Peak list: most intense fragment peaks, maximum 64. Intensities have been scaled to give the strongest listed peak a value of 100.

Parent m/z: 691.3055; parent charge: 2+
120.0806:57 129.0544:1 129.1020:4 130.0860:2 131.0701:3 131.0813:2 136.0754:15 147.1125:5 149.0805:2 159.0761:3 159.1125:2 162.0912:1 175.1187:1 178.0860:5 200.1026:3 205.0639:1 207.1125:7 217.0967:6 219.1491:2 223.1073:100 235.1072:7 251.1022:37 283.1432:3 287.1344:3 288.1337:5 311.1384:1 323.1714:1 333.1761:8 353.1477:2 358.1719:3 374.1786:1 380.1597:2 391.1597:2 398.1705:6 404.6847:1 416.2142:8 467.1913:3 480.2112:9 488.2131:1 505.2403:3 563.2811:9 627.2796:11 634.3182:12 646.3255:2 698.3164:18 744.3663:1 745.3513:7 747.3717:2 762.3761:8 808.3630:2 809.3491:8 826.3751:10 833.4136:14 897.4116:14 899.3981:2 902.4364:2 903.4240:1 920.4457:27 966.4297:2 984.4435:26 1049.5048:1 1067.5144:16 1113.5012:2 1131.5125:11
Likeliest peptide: SYFSAQAFM(+15.99)GEK
Conf.: confident, 99%
Calculated monoisotopic mass: 1380.6020 Da
Error: -4.0 ppm
Matched intensity: 90%
Backbone bonds with an ion: 9 of 11
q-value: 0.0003
Precursor neutral mass: 1380.596 Da
Explained peaks: 120.0806 immonium F | 129.1020 y1-H2O | 130.0860 y1-NH3 | 131.0813 internal SA-CO | 136.0754 immonium Y | 147.1125 y1 | 159.0761 internal SA | 200.1026 internal AQ | 205.0639 internal M(+15.99)G | 207.1125 internal FS-CO | 217.0967 internal FS-H2O | 223.1073 a2 | 235.1072 internal FS | 251.1022 b2 | 283.1432 internal YF-CO | 287.1344 internal SAQ | 311.1384 internal YF | 333.1761 y3 | 358.1719 internal SAQA | 380.1597 b3-H2O | 398.1705 b3 | 404.6847 y7-H2O^2 | 416.2142 y4-CH4SO | 467.1913 b4-H2O | 480.2112 y4 | 563.2811 y5-CH4SO | 627.2796 y5 | 634.3182 y6-CH4SO | 698.3164 y6 | 762.3761 y7-CH4SO | 808.3630 y7-H2O | 809.3491 y7-NH3 | 826.3751 y7 | 833.4136 y8-CH4SO | 897.4116 y8 | 920.4457 y9-CH4SO | 966.4297 y9-H2O | 984.4435 y9 | 1067.5144 y10-CH4SO | 1113.5012 y10-H2O | 1131.5125 y10

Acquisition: The sample analysed here came from Marchantia polymorpha. Digestion: trypsin. Measured on Orbitrap Exploris 480 (HCD).